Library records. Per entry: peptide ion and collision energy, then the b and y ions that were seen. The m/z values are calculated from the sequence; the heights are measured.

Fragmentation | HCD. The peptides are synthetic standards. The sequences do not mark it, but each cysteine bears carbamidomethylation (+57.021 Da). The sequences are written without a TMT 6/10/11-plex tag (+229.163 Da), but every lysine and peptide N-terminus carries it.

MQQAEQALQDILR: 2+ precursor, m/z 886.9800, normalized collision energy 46
mz:175.12 int:1000 [y1], mz:288.20 int:170 [y2], mz:361.21 int:620 [b1], mz:401.29 int:750 [y3],
mz:489.27 int:520 [b2], mz:516.31 int:100 [y4], mz:617.33 int:550 [b3], mz:644.37 int:50 [y5],
mz:688.36 int:370 [b4], mz:757.46 int:60 [y6], mz:817.41 int:440 [b5], mz:828.49 int:60 [y7],
mz:945.47 int:290 [b6], mz:956.55 int:70 [y8], mz:1016.50 int:150 [b7], mz:1085.59 int:40 [y9],
mz:1129.59 int:30 [b8], mz:1156.63 int:50 [y10], mz:1284.69 int:20 [y11], mz:1372.67 int:20 [b10],
mz:1412.75 int:20 [y12]

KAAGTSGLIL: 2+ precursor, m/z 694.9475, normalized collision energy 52
mz:132.10 int:102 [y1], mz:245.19 int:112 [y2], mz:358.27 int:41 [y3], mz:415.29 int:51 [y4],
mz:444.29 int:1000 [b5^2], mz:487.81 int:541 [b6^2], mz:502.32 int:245 [y5], mz:516.32 int:174 [b7^2],
mz:587.43 int:816 [b1], mz:629.40 int:71 [b9^2], mz:658.47 int:296 [b2], mz:729.50 int:194 [b3],
mz:786.52 int:184 [b4], mz:802.47 int:41 [y9], mz:887.57 int:122 [b5], mz:974.60 int:102 [b6],
mz:1031.62 int:71 [b7]

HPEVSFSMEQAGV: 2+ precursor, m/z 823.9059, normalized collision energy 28
mz:175.11 int:50 [y2], mz:367.23 int:220 [b1], mz:374.20 int:100 [y4], mz:507.27 int:220 [b7^2],
mz:572.79 int:80 [b8^2], mz:593.32 int:100 [b3], mz:637.31 int:570 [b9^2], mz:701.34 int:1000 [b10^2],
mz:736.86 int:730 [b11^2], mz:765.37 int:180 [b12^2], mz:779.42 int:80 [b5], mz:926.49 int:150 [b6],
mz:1013.53 int:210 [b7], mz:1144.57 int:170 [b8], mz:1273.61 int:270 [b9]

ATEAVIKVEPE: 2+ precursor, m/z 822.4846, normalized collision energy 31
mz:245.11 int:70 [y2], mz:301.21 int:70 [b1], mz:402.26 int:30 [b2], mz:531.30 int:60 [b3],
mz:586.38 int:220 [b7^2], mz:602.33 int:50 [b4], mz:635.91 int:250 [b8^2], mz:700.43 int:1000 [b9^2],
mz:701.40 int:80 [b5], mz:748.96 int:30 [b10^2], mz:814.49 int:50 [b6], mz:830.48 int:40 [y5],
mz:943.57 int:30 [y6], mz:1042.63 int:10 [y7], mz:1113.67 int:20 [y8], mz:1242.71 int:10 [y9]

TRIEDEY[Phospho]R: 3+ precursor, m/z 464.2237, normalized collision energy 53
mz:175.12 int:1000 [y1], mz:244.16 int:380 [b2^2], mz:331.22 int:430 [b1], mz:365.23 int:280 [b4^2],
mz:418.15 int:660 [y2], mz:422.74 int:420 [b5^2], mz:547.19 int:320 [y3], mz:662.22 int:120 [y4],
mz:791.26 int:50 [y5], mz:904.34 int:40 [y6]

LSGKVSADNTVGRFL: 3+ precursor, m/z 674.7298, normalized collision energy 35
mz:132.10 int:30 [y1], mz:279.17 int:150 [y2], mz:343.25 int:260 [b1], mz:422.79 int:150 [b4^2],
mz:430.29 int:110 [b2], mz:472.32 int:160 [b5^2], mz:487.31 int:30 [b3], mz:492.29 int:80 [y4],
mz:515.84 int:180 [b6^2], mz:551.36 int:90 [b7^2], mz:591.36 int:90 [y5], mz:608.87 int:1000 [b8^2],
mz:665.89 int:340 [b9^2], mz:692.41 int:70 [y6], mz:716.41 int:390 [b10^2], mz:765.95 int:100 [b11^2],
mz:794.46 int:140 [b12^2], mz:796.95 int:80 [y13^2], mz:806.45 int:670 [y7], mz:840.47 int:410 [y14^2],
mz:921.48 int:60 [y8], mz:992.52 int:60 [y9], mz:1079.55 int:110 [y10], mz:1178.62 int:40 [y11]

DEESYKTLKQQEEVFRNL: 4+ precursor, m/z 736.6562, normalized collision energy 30
mz:345.20 int:333 [b1], mz:594.68 int:333 [b9^3], mz:637.37 int:667 [b10^3], mz:723.07 int:667 [b12^3],
mz:766.08 int:1000 [b13^3], mz:781.11 int:333 [y15^3], mz:799.10 int:667 [b14^3], mz:867.14 int:333 [y17^3],
mz:867.49 int:333 [y12^2]

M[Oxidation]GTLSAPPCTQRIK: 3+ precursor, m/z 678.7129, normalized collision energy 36
mz:376.28 int:370 [y1], mz:377.21 int:90 [b1], mz:387.26 int:40 [y4^2], mz:437.79 int:50 [y5^2],
mz:489.36 int:180 [y2], mz:535.27 int:60 [b3], mz:566.33 int:90 [y7^2], mz:614.86 int:1000 [y8^2],
mz:648.36 int:140 [b4], mz:650.37 int:270 [y9^2], mz:693.89 int:260 [y10^2], mz:735.39 int:100 [b5],
mz:750.43 int:530 [y11^2], mz:773.39 int:40 [b12^2], mz:800.96 int:130 [y12^2], mz:806.43 int:210 [b6],
mz:829.47 int:540 [y13^2], mz:874.57 int:30 [y5], mz:903.48 int:30 [b7], mz:1034.60 int:40 [y6],
mz:1131.65 int:280 [y7], mz:1228.70 int:600 [y8], mz:1299.74 int:90 [y9], mz:1386.77 int:120 [y10],
mz:1499.86 int:50 [y11], mz:1658.86 int:60 [b13]